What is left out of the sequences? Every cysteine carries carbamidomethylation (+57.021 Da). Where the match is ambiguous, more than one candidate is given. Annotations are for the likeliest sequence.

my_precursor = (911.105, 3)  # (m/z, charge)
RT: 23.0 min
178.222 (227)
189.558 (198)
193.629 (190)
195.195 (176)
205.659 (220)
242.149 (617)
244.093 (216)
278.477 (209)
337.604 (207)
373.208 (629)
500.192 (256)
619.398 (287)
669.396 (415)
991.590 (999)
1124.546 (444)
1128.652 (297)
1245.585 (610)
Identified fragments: 242.149 b2 | 244.093 int QD | 373.208 y3 | 669.396 y6 | 991.590 y9 | 1128.652 y10 | 1245.585 y21^2
Sequences that fit:
- IQDQSEEEEEEEKHPPKPAKPEK (60%)
Precursor neutral mass: 2730.293 Da

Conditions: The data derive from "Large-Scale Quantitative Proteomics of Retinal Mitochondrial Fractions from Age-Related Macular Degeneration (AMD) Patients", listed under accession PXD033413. The sample material stems from Homo sapiens. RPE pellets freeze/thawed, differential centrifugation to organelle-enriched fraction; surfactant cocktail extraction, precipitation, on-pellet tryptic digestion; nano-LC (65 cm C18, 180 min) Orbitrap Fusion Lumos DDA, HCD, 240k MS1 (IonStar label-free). Experimental condition: material: retinal pigment epithelium, organelle-enriched fraction; clinical group: early AMD (Minnesota Grading System stage 2). Cleaved with trypsin. Acquisition instrument: Orbitrap Fusion Lumos.